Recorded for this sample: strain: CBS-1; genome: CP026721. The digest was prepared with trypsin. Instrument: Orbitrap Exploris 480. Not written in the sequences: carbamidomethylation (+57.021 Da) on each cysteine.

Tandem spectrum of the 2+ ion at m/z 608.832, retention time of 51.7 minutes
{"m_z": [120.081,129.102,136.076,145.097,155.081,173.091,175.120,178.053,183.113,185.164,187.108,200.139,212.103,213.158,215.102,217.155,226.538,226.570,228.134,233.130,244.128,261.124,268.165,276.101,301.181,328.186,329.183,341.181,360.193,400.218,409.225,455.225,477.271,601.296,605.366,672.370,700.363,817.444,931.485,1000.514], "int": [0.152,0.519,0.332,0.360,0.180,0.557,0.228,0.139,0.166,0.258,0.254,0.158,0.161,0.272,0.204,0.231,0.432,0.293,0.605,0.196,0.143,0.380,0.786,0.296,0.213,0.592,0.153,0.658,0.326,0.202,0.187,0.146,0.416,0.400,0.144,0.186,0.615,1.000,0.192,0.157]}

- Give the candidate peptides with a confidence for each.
  ATLNPDKPYVV
Chance of being right: 0.99
Close rivals: none in contention

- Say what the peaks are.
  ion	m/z
y7	817.444
b3-18	268.165
int(PDK)	341.181
int(PDKPYV)	700.363
b2	173.091
y4	477.271
int(PDKPY)	601.296
a2	145.097
Imm-Y	136.076
int(PYV)	360.193
y2	217.155
b4	400.218
y8	931.485
y7^2	409.225
b2-18	155.081
b9	1000.514
int(TLN)	329.183
int(NPDK)	455.225
y5	605.366

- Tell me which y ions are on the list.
  y2, y4, y5, y7 and y8.